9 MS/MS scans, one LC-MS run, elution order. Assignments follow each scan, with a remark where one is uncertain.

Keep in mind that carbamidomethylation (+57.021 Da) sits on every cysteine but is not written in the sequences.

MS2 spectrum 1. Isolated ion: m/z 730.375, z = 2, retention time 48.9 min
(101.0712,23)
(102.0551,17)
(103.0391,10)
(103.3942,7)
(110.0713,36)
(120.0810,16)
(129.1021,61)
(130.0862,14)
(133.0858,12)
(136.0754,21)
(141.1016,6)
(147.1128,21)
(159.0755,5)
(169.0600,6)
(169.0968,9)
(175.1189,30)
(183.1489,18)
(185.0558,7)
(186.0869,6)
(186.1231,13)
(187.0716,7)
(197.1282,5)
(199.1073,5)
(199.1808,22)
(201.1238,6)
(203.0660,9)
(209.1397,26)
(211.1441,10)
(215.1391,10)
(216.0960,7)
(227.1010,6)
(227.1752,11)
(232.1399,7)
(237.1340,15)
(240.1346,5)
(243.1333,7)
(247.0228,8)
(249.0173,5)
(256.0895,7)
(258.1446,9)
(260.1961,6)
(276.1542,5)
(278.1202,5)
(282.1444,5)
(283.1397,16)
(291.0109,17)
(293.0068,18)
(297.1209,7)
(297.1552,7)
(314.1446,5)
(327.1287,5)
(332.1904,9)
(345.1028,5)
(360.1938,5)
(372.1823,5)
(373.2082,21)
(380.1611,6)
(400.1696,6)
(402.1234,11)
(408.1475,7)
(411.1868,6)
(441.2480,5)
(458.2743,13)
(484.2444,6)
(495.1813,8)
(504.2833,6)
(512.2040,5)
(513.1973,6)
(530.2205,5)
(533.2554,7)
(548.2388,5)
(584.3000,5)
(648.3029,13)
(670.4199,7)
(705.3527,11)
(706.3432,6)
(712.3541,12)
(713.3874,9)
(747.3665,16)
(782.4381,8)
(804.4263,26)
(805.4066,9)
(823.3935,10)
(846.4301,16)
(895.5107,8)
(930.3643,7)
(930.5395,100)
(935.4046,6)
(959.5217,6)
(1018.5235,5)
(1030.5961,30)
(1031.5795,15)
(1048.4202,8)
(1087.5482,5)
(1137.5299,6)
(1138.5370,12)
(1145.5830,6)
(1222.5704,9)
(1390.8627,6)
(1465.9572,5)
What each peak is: 147.1128 = y1 | 276.1542 = y2 | 373.2082 = y3 | 648.3029 = y5 | 747.3665 = y6 | 846.4301 = y7 | 959.5217 = y8 | 1145.5830 = y10 | 372.1823 = b4 | 713.3874 = b7 | 1087.5482 = b10 | 129.1021 = y1-H2O | 130.0862 = y1-NH3 | 258.1446 = y2-H2O | 484.2444 = y4-NH3 | 584.3000 = y5-CH4SO | 782.4381 = y7-CH4SO | 169.0968 = b2-H2O | 297.1552 = b3-H2O | 101.0712 = Imm-Q | 102.0551 = Imm-E
Rank 1: VSQGQ[Deamidated]LVVM[Oxidation]QPEK
Confidence: 90%
Monoisotopic mass: 1458.7388 Da
Intensity explained: 24%
Cleavages seen: 9 of 12
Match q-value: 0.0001
From protein: Protein disulfide-isomerase A4 (PDIA4, P13667)
Organism: Homo sapiens

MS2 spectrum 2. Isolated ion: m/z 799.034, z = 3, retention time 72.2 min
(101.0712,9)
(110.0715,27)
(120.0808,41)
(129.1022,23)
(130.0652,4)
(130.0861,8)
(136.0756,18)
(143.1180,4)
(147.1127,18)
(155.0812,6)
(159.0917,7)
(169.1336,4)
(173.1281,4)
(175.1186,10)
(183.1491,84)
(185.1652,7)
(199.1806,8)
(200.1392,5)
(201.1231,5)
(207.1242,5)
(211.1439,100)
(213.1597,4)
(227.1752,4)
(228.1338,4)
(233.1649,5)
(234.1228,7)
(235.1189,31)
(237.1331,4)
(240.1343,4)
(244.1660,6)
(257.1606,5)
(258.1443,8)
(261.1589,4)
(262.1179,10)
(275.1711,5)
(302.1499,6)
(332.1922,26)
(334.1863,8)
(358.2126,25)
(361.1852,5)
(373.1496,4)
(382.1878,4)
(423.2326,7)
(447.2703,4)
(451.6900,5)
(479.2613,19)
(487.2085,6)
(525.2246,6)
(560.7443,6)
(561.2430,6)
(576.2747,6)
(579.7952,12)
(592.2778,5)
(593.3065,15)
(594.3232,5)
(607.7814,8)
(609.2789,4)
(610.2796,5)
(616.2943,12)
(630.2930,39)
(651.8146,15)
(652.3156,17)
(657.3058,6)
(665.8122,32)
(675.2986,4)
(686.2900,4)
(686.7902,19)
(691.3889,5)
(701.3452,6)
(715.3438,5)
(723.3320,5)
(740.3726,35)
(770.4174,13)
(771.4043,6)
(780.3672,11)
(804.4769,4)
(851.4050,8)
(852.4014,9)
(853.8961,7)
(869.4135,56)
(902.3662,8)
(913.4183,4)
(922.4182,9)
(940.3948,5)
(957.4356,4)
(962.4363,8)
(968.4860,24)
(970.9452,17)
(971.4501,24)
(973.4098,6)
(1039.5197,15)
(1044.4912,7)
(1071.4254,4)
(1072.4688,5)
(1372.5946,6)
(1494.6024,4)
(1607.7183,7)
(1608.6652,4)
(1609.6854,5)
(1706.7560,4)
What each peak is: 147.1127 = y1 | 261.1589 = y2 | 358.2126 = y3 | 592.2778 = y5 | 851.4050 = y7 | 686.2900 = y11++ | 940.3948 = y15++ | 576.2747 = b10++ | 129.1022 = y1-H2O | 130.0861 = y1-NH3 | 110.0715 = Imm-H | 686.7902 = y11++ 13C | 852.4014 = y7 13C
Rank 1: NSKSPEEHLEEMMKMM[Oxidation]SPNK with an M+2 precursor
Confidence: 35%
Other contenders: NSKSPEEHLEEMMKM[Oxidation]MSPNK with an M+2 precursor (confidence 5%)
Same sequence; the site is what is uncertain.

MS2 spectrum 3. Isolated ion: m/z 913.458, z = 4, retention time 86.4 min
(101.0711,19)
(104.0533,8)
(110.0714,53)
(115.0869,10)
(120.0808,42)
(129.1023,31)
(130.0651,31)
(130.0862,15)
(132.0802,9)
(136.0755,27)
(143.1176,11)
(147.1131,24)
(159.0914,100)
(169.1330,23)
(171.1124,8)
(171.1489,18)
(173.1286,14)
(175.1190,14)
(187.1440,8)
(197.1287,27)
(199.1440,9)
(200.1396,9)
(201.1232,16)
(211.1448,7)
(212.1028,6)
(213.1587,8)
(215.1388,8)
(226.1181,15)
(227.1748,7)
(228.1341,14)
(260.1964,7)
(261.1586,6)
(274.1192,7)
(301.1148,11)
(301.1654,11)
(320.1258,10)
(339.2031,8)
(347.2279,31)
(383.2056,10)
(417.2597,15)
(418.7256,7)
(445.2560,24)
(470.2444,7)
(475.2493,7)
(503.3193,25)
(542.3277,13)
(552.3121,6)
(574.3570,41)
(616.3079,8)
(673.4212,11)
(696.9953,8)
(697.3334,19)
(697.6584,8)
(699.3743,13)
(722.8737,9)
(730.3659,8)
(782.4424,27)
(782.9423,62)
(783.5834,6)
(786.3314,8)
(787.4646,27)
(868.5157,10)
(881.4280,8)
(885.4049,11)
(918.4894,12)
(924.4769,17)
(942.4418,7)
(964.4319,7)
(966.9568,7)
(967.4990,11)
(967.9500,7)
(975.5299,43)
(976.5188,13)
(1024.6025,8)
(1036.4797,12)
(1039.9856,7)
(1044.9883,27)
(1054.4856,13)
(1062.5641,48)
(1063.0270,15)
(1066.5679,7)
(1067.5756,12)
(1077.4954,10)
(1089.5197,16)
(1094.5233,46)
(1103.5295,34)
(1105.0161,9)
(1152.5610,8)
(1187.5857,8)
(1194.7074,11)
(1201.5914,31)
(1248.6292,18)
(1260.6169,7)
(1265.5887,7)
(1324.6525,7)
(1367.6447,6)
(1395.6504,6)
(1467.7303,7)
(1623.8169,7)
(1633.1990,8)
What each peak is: 147.1131 = y1 | 260.1964 = y2 | 347.2279 = y3 | 503.3193 = y5 | 574.3570 = y6 | 673.4212 = y7 | 787.4646 = y8 | 918.4894 = y9 | 975.5299 = y10 | 1062.5641 = y11 | 1248.6292 = y12 | 722.8737 = y14++ | 171.1124 = b2 | 881.4280 = b16++ | 1054.4856 = b20++ | 1152.5610 = b22++ | 129.1023 = y1-H2O | 130.0862 = y1-NH3 | 215.1388 = y4-NH3++ | 616.3079 = y12-NH3++ | 143.1176 = a2 | 228.1341 = int(VAG) | 383.2056 = int(PVW) | 104.0533 = Imm-M | 110.0714 = Imm-H | 159.0914 = Imm-W
Rank 1: LGVHPLS[Dehydrated]CHGWVLGEHGDSSVPVWSGMNVAGVSLK
Confidence: 10%
Other contenders: LGVHPLSCHGWVLGEHGD[Dehydrated]SSVPVWSGMNVAGVSLK (confidence 10%); LGVHPLSCHGWVLGE[Dehydrated]HGDSSVPVWSGMNVAGVSLK (confidence 5%)
Same sequence; the site is what is uncertain.

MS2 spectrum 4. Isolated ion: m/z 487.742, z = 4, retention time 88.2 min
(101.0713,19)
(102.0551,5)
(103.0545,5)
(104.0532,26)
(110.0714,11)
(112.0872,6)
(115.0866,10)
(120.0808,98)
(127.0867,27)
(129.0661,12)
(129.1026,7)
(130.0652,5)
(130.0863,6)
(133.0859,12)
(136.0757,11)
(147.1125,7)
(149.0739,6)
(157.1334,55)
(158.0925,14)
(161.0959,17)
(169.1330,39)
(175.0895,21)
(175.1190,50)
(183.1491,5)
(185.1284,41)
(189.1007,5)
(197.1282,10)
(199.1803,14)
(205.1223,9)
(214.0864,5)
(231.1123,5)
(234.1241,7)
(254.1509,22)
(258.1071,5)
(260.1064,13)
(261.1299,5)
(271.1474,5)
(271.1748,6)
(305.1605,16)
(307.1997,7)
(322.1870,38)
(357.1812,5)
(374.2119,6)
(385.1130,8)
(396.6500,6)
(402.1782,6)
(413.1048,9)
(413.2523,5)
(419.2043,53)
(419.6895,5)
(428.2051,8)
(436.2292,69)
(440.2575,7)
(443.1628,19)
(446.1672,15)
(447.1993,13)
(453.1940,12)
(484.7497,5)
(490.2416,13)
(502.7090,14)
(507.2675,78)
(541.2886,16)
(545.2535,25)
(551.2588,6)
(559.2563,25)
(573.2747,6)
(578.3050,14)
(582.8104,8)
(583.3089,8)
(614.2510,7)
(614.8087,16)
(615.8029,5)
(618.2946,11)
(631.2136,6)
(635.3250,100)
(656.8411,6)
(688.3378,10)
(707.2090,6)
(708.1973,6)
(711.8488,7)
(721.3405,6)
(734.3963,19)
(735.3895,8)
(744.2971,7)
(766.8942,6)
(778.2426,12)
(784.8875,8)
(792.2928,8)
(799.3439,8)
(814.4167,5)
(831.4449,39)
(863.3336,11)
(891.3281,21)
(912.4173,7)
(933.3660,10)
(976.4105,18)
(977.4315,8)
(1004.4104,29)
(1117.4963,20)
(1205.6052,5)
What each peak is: -
Rank 1: not identified

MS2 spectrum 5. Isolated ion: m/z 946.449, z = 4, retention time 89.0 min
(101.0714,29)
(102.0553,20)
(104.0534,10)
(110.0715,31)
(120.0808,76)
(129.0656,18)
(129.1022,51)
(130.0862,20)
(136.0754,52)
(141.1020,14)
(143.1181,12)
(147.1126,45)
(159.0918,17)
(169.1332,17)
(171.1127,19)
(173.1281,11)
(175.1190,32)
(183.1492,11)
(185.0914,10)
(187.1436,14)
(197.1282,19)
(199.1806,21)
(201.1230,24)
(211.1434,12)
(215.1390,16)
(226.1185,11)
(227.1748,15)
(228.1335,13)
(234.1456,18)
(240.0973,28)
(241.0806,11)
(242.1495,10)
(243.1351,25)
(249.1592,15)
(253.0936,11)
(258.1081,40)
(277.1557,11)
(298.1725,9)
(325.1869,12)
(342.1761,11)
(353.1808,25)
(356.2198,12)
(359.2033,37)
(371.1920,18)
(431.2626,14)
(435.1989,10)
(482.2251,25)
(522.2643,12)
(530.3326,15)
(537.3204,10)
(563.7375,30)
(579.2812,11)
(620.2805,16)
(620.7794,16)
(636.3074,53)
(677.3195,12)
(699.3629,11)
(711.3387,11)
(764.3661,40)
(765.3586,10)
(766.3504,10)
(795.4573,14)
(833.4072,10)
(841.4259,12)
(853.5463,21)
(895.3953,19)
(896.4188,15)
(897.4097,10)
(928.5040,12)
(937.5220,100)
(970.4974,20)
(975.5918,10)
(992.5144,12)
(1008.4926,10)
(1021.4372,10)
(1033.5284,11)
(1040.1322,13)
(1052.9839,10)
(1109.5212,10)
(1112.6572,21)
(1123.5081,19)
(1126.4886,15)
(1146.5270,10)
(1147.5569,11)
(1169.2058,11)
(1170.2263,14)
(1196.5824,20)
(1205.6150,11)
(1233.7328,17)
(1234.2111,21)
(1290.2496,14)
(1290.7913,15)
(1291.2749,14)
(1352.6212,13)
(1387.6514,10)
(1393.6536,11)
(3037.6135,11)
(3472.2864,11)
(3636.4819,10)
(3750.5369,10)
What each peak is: 175.1190 = y1 | 359.2033 = y3 | 522.2643 = y4 | 579.2812 = y5 | 636.3074 = y6 | 764.3661 = y7 | 895.3953 = y8 | 1008.4926 = y9 | 1123.5081 = y10 | 1126.4886 = b10 | 563.7375 = b10++ | 620.2805 = b11++ | 1352.6212 = b12 | 342.1761 = y3-NH3 | 711.3387 = b13-H2O++ | 896.4188 = b16-NH3++ | 240.0973 = int(EGA-H2O) | 258.1081 = int(EGA) | 101.0714 = Imm-Q | 102.0553 = Imm-E | 104.0534 = Imm-M | 110.0715 = Imm-H | 120.0808 = Imm-F | 136.0754 = Imm-Y | 620.7794 = b11++ 13C
Rank 1: MTSHHFEGAQILSQLQCSGM[Oxidation]VSVLDLMQGGYPSR with an M+2 precursor
Confidence: 85%
Monoisotopic mass: 3779.7528 Da
Intensity explained: 35%
Cleavages seen: 12 of 33
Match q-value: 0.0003
From protein: Unconventional myosin-VI (MYO6, Q9UM54)
Organism: Homo sapiens

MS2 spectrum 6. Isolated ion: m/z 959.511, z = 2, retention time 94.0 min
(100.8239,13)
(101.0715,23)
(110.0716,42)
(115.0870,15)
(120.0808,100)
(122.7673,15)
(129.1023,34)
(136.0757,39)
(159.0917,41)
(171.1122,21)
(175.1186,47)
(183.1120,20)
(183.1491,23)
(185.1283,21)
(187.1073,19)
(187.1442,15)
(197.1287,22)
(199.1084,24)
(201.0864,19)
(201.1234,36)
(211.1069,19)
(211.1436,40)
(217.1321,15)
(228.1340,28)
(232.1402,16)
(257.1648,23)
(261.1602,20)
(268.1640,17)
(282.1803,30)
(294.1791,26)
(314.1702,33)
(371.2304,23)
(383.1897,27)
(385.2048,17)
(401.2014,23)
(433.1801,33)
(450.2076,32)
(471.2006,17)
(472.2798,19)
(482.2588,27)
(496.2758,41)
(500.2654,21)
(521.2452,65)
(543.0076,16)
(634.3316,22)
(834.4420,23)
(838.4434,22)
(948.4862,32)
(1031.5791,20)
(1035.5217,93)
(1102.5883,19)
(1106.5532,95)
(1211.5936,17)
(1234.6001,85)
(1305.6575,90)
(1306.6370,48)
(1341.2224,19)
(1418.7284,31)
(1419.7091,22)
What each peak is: 175.1186 = y1 | 232.1402 = y2 | 450.2076 = y3 | 521.2452 = y4 | 634.3316 = y5 | 834.4420 = y7 | 948.4862 = y8 | 1035.5217 = y9 | 1106.5532 = y10 | 1234.6001 = y11 | 1305.6575 = y12 | 1418.7284 = y13 | 187.1073 = b2 | 371.2304 = b4 | 500.2654 = b5 | 433.1801 = y3-NH3 | 282.1803 = b3-H2O | 482.2588 = b5-H2O | 183.1120 = int(SI-H2O) | 185.1283 = int(IA) | 201.0864 = int(AE) | 201.1234 = int(SI) | 314.1702 = int(IAE) | 385.2048 = int(AELA) | 401.2014 = int(SIAE) | 101.0715 = Imm-Q | 159.0917 = Imm-W
Rank 1: VSIAELAQASNSLIAW[Dioxidation]GR
Confidence: 90%
Monoisotopic mass: 1916.9956 Da
Intensity explained: 55%
Cleavages seen: 14 of 17
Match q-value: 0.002
From protein: DDRGK domain-containing protein 1 (DDRGK1, Q96HY6)
Organism: Homo sapiens

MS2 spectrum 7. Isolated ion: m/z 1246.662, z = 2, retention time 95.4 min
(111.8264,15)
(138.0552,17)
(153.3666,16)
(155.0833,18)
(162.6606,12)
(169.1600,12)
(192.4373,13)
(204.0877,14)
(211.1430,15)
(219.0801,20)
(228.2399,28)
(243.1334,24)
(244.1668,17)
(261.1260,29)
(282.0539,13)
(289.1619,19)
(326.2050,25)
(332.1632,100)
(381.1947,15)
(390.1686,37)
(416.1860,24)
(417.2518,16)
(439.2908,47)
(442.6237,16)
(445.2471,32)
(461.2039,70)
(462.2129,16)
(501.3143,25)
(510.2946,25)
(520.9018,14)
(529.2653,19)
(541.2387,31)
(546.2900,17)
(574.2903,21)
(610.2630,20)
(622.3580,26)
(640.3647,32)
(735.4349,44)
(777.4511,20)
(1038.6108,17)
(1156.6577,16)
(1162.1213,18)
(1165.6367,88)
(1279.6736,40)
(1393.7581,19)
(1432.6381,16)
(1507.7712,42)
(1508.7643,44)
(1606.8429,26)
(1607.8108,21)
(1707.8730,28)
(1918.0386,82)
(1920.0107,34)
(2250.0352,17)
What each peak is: 289.1619 = y2 | 501.3143 = y4 | 777.4511 = y6 | 1165.6367 = y9 | 1279.6736 = y10 | 1507.7712 = y12 | 1606.8429 = y13 | 1918.0386 = y16 | 332.1632 = b3 | 445.2471 = b4 | 574.2903 = b5 | 510.2946 = b5-CH4SO | 417.2518 = a4 | 390.1686 = int(M[Oxidation]LE) | 461.2039 = int(AM[Oxidation]LE) | 1508.7643 = y12 13C
Rank 1: IAM[Oxidation]LEPLTVDLNPQYYLLVNR with an M+1 precursor
Confidence: 90%
Monoisotopic mass: 2490.3192 Da
Intensity explained: 46%
Cleavages seen: 10 of 20
From protein: KIF-binding protein (KIFBP, Q96EK5)
Organism: Homo sapiens

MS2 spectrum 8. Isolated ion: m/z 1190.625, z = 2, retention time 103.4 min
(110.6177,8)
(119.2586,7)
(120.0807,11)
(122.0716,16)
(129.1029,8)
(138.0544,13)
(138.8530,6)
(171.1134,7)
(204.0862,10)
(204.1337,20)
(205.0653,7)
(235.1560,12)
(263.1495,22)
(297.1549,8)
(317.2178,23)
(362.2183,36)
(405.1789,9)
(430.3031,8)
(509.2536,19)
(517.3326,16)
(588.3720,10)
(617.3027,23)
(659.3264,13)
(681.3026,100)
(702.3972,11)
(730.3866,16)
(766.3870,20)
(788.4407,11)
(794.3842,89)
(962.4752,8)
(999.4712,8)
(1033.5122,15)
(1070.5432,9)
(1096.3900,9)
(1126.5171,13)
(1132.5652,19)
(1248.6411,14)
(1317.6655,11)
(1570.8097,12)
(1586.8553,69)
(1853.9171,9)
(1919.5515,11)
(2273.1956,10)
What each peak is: 204.1337 = y2 | 317.2178 = y3 | 430.3031 = y4 | 517.3326 = y5 | 588.3720 = y6 | 788.4407 = y8 | 1248.6411 = y12 | 1586.8553 = y16 | 509.2536 = b4 | 681.3026 = b6 | 794.3842 = b7 | 962.4752 = b9 | 1033.5122 = b10 | 1132.5652 = b11 | 1317.6655 = b13 | 659.3264 = b13++ | 129.1029 = y1-H2O | 766.3870 = a7 | 171.1134 = int(AV) | 405.1789 = int(FQE) | 120.0807 = Imm-F
Rank 1: [Formyl]-HLVMGDIPAAVNAFQEAASLLGK
Confidence: 60%

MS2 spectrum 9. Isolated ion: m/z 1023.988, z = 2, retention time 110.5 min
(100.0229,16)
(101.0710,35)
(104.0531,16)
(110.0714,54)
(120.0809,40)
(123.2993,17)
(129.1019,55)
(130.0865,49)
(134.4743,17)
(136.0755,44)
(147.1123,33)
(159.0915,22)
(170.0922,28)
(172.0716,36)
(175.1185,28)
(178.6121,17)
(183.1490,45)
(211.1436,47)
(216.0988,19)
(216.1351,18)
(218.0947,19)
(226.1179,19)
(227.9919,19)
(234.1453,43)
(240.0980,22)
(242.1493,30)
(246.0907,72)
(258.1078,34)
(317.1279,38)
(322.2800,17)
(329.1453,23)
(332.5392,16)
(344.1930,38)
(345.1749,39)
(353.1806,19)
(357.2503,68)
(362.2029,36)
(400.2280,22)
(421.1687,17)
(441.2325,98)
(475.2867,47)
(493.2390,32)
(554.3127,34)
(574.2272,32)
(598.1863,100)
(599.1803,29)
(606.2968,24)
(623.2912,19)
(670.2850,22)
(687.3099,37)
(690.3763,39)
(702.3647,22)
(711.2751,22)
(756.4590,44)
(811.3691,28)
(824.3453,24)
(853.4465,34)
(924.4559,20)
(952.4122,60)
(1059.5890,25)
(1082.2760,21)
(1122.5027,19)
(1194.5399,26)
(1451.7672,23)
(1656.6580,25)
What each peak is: 147.1123 = y1 | 234.1453 = y2 | 362.2029 = y3 | 475.2867 = y4 | 690.3763 = y6 | 853.4465 = y7 | 246.0907 = b2 | 317.1279 = b3 | 598.1863 = b5 | 711.2751 = b6 | 952.4122 = b8 | 1194.5399 = b10 | 129.1019 = y1-H2O | 130.0865 = y1-NH3 | 216.1351 = y2-H2O | 344.1930 = y3-H2O | 345.1749 = y3-NH3 | 218.0947 = a2 | 101.0710 = Imm-Q | 104.0531 = Imm-M | 136.0755 = Imm-Y
Rank 1: NMAEQIIQEIYSQIQSK, carrying an aluminium ion in place of three protons (+23.958 Da) at an undetermined site
Confidence: 90%
From protein: Transketolase (TKT, P29401)
Organism: Homo sapiens

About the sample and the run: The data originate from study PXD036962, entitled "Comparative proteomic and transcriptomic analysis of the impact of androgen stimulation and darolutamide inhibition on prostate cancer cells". In terms of species, the sample is from Homo sapiens. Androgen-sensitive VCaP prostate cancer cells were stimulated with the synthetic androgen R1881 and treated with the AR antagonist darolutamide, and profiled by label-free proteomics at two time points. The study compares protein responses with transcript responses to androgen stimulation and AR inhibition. The sample: strain: VCaP; material: prostate cancer cell line. Peptides were produced with trypsin as the protease. Spectra from Q Exactive Plus, fragmentation method HCD.